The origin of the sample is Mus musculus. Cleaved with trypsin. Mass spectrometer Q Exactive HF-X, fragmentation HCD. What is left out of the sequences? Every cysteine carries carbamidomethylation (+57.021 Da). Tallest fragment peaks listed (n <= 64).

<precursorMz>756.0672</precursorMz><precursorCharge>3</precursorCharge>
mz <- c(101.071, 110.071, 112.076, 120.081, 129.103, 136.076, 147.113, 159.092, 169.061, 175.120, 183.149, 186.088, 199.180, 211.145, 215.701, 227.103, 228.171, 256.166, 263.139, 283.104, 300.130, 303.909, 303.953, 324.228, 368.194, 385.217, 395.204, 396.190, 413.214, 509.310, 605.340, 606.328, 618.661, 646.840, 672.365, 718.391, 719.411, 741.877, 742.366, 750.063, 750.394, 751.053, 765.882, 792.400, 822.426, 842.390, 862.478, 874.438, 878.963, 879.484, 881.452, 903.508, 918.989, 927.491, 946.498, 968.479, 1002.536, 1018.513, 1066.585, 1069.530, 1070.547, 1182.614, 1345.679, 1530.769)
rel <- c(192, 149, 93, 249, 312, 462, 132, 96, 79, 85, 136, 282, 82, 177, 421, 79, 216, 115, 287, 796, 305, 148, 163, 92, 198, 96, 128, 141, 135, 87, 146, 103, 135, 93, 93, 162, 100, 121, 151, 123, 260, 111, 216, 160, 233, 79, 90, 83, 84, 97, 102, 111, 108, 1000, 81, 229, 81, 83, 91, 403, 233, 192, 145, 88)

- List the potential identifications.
  QGNLPLLGQYLTSYWEQKK 0.99

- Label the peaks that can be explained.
  y15(2+)	927.491
b3-17	283.104
imm. Y	136.076
y8	1069.530
y1-18	129.103
b3	300.130
b2	186.088
prec-17(3+)	750.394
y13(2+)	822.426
y7	968.479
y12(2+)	765.882
y9	1182.614
a1	101.071
int LP	211.145
y5	718.391
b6-18	605.340
y10	1345.679
b4-17	396.190
int LP-28	183.149
b4	413.214
y1	147.113
b4-18	395.204
prec-18(3+)	750.063
b9-18	903.508
y15-17(2+)	918.989
b6-17	606.328
y6	881.452
b7-17	719.411
a4	385.217
imm. W	159.092
int LPL	324.228
y12	1530.769
int PLLGQ	509.310
y14(2+)	878.963
b2-17	169.061

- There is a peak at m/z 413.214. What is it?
  m/z 413.214 is assigned as b4, that is, the first 4 residues (QGNL), charge 1+.

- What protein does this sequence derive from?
  L-fucose kinase (Fcsk, Q7TMC8), residues 976 to 994.